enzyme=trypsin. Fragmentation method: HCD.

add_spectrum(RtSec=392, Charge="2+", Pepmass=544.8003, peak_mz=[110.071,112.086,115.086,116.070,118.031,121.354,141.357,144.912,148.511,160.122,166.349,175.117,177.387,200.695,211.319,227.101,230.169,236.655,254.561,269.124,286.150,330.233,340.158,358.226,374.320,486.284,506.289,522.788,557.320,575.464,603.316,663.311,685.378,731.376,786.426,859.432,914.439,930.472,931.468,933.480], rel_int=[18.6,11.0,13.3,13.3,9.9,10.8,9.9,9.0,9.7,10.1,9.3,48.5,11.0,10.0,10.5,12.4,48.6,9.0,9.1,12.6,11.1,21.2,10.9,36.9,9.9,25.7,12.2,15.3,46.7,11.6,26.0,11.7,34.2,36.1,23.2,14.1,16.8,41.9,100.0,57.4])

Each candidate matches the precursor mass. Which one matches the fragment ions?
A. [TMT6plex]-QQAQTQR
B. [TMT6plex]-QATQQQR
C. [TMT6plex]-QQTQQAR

The answer is [TMT6plex]-QQAQTQR, option A.

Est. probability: 0.98
Fragment assignments: 112.086 [immonium R-NH3], 175.117 [y1], 230.169 [tag ion], 286.150 [y2-NH3], 330.233 [a1], 358.226 [b1], 486.284 [b2], 557.320 [b3], 603.316 [y5], 685.378 [b4], 731.376 [y6], 786.426 [b5]